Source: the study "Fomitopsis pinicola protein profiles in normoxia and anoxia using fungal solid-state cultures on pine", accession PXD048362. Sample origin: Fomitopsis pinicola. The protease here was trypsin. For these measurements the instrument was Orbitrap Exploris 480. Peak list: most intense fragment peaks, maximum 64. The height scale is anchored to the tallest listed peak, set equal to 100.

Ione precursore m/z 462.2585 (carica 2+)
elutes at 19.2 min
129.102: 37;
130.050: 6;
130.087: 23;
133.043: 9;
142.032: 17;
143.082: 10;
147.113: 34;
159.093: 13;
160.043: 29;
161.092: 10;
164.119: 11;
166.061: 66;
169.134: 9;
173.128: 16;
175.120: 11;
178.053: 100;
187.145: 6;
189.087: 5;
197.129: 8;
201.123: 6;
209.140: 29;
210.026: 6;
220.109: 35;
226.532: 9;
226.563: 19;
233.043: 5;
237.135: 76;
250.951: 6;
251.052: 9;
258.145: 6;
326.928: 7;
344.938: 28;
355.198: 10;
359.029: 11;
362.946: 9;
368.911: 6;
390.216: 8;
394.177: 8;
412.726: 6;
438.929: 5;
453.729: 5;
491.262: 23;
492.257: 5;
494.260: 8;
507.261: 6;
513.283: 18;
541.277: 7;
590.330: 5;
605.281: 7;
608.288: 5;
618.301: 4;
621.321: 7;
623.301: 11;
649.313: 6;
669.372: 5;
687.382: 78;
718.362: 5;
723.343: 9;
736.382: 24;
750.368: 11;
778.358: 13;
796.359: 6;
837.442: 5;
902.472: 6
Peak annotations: 687.382: y6, 237.135: b2, 129.102: y1-H2O, 147.113: y1, 209.140: a2, 130.087: y1-NH3, 491.262: y4, 159.093: imm W, 355.198: internal PVTG, 390.216: y3, 541.277: internal PVTGW, 258.145: internal VTG, 412.726: y7²⁺, 590.330: y5, 669.372: y6-H2O
Top hit: VHPVTGWK 99%
Modified residues: none
Monoisotopic mass: 922.5025 Da
Error: -0.0 ppm
Explained intensity: 36%
Cleavages seen: 6 of 7
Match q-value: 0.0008
From protein: TauD/TfdA-like domain-containing protein (FOMPIDRAFT_1059637, S8FU14)
Protein positions: 273-280